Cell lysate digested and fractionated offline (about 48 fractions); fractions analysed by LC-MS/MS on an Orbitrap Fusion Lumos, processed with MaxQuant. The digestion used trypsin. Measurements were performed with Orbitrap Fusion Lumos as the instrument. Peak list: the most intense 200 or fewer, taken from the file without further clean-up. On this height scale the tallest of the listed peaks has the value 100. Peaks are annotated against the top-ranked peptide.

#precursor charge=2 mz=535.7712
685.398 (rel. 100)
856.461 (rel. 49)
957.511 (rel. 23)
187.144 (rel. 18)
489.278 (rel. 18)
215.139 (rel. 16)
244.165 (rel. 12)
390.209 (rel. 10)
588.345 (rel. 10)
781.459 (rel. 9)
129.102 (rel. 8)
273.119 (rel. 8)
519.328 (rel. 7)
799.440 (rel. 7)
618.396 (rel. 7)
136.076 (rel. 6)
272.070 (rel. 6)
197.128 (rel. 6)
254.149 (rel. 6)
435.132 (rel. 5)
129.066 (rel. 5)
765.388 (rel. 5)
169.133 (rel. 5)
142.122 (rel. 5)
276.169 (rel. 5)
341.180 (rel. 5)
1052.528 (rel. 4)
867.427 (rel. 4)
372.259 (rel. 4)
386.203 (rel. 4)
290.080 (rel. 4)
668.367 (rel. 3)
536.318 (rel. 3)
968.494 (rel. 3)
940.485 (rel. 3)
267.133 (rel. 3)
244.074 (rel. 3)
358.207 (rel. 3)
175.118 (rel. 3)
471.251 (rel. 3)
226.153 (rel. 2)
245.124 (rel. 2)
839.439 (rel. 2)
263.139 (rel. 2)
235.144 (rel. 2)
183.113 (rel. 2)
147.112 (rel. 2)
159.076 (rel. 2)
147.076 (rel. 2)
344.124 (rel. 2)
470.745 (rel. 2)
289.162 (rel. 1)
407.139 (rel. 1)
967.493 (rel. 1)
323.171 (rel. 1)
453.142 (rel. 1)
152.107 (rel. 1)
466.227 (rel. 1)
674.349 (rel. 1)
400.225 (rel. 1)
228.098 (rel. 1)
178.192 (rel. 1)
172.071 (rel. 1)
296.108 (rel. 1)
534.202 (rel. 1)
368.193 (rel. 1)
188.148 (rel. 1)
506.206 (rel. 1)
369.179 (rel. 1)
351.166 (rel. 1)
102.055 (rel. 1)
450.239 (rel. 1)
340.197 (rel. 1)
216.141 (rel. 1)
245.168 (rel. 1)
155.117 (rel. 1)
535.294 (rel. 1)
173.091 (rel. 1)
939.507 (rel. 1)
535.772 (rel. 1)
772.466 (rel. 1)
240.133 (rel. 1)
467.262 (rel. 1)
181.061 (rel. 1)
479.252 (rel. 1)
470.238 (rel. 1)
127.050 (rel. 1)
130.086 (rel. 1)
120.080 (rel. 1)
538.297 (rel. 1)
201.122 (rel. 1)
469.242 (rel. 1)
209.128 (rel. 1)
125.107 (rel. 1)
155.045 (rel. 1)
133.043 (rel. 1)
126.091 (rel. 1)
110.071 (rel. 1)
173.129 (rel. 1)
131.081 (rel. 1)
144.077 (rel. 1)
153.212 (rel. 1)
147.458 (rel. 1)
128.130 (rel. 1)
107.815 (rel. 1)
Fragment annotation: y1 147.112 | y2 244.165 | y3 372.259 | y4 519.328 | y5 618.396 | y6 781.459 | y7^2+ 471.251 | b2 290.080 | b3 453.142 | y1-H2O 129.102 | y1-NH3 130.086 | y2-H2O 226.153 | b2-H2O 272.070 | b3-H2O 435.132 | a1 102.055 | parent^2+ 535.772 | immonium F 120.080 | immonium C(cam) 133.043 | immonium Y 136.076 | y2 M+1 245.168
Candidate sequences:
1. EC(cam)YVFKPK 0.90
Mods: carbamidomethylation on C2
Molecular formula: C50H75N11O13S
Theoretical neutral mass: 1069.5267 Da
Error: +1.1 ppm
Share of listed intensity explained: 17%
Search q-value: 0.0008